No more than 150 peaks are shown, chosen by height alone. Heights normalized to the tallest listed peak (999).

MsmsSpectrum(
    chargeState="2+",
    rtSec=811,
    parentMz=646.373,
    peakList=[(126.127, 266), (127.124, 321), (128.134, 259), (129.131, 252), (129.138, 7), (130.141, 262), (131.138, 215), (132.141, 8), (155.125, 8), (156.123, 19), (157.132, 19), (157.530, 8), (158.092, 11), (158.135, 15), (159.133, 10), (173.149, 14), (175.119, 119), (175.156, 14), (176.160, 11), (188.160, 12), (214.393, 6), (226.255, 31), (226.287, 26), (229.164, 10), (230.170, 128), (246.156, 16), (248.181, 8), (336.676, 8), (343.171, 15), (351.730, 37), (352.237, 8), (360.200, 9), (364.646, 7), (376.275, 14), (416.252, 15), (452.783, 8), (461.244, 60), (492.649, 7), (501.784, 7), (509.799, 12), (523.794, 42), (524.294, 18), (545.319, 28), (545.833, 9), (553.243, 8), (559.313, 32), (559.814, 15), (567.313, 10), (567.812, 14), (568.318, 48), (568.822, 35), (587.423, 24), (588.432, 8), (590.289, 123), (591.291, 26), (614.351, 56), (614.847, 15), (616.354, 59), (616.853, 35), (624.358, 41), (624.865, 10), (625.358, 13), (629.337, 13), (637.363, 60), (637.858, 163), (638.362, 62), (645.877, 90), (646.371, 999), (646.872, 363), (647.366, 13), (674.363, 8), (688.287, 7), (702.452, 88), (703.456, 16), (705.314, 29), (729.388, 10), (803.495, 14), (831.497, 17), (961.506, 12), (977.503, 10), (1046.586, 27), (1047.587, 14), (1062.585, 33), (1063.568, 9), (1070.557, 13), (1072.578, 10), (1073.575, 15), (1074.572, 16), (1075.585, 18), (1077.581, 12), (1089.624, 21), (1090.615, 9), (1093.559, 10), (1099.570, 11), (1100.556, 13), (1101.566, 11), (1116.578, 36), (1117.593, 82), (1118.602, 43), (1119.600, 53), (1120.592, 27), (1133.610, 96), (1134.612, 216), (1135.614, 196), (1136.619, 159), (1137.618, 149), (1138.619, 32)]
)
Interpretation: [+229.1629]-K[+229.1629]DETNAR (prob. 99%)
Molecular formula: C48[13C]8H96N14[15N]2O18
Monoisotopic mass: 1290.7298 Da
Matched intensity: 65%
Backbone bonds with an ion: 6 of 6
Protein: Transcription elongation factor A protein 1 (TCEA1, P23193)
Residues: 117-123
Neutral mass: 1290.731 Da
Matched peaks:
175.119 → y1
246.156 → y2
360.200 → y3
461.244 → y4
590.289 → y5
705.314 → y6
587.423 → b1
702.452 → b2
831.497 → b3
1046.586 → b5
523.794 → b5^2
559.313 → b6^2
158.092 → y1-NH3
343.171 → y3-NH3
688.287 → y6-NH3
803.495 → a3
637.363 → prec-H2O^2
637.858 → prec-NH3^2
646.371 → prec^2
230.170 → tag ion
126.127 → tag reporter
127.124 → tag reporter
128.134 → tag reporter
129.131 → tag reporter
129.138 → tag reporter
130.141 → tag reporter
131.138 → tag reporter
132.141 → tag reporter+i
524.294 → b5^2+i
559.814 → b6^2+i
588.432 → b1+i
591.291 → y5+i
638.362 → prec-NH3^2+i
646.872 → prec^2+i
703.456 → b2+i
1047.587 → b5+i

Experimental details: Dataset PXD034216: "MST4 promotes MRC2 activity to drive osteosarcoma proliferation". Taxonomy: Homo sapiens. Recorded for this sample: strain: SaOS-2; material: osteosarcoma cells; tmt mix: MST4 overexpression and empty vector control, three replicates each. Enzyme used for proteolysis: trypsin. The spectra come from Orbitrap Fusion, and fragmentation was by HCD.